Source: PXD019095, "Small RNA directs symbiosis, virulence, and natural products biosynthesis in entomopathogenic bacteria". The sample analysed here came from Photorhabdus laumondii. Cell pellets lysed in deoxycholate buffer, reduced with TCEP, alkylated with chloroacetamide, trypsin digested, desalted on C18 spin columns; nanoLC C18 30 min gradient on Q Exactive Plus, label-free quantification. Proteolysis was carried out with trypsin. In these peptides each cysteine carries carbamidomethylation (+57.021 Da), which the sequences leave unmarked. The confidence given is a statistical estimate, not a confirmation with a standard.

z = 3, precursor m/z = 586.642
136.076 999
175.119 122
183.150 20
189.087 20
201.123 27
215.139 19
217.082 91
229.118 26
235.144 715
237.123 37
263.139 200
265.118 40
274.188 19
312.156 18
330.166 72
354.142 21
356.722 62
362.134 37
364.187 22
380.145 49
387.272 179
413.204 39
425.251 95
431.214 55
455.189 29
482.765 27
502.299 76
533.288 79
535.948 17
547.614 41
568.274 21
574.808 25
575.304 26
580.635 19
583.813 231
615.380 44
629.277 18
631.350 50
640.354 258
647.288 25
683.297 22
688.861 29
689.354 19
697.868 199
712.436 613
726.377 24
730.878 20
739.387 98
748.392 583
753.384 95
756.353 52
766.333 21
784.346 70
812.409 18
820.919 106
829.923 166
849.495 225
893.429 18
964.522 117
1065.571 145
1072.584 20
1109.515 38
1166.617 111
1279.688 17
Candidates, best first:
* VYTDLTTDHPIDLVR [very strong, 99%]
PTMs: none
Chemical formula: C78H124N20O26
Monoisotopic mass: 1756.8996 Da
Share of listed intensity explained: 91%
Cleavages seen: 14 of 14
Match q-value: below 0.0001
From protein: fructose-bisphosphate aldolase (fbaB, A0A6L9JLD9)
Protein positions: 259-273
Organism: Photorhabdus laumondii
Peak assignments: 175.12 (y1), 274.19 (y2), 387.27 (y3), 502.30 (y4), 615.38 (y5), 712.44 (y6), 356.72 (y6++), 849.50 (y7), 425.25 (y7++), 964.52 (y8), 482.77 (y8++), 1065.57 (y9), 533.29 (y9++), 1166.62 (y10), 583.81 (y10++), 640.35 (y11++), 697.87 (y12++), 748.39 (y13++), 829.92 (y14++), 263.14 (b2), 364.19 (b3), 574.81 (y10-H2O++), 575.30 (y10-NH3++), 631.35 (y11-H2O++), 688.86 (y12-H2O++), 689.35 (y12-NH3++), 739.39 (y13-H2O++), 820.92 (y14-H2O++), 235.14 (a2), 580.64 (parent-H2O+++), 189.09 (int. TD-CO), 201.12 (int. DL-CO), 215.14 (int. LT), 217.08 (int. TD), 229.12 (int. DL), 237.12 (int. YT-CO), 265.12 (int. YT), 312.16 (int. TDL-H2O), 330.17 (int. TDL), 354.14 (int. TDH), 362.13 (int. YTD-H2O), 380.15 (int. YTD), 431.21 (int. TDLT), 455.19 (int. TTDH), 136.08 (Imm-Y)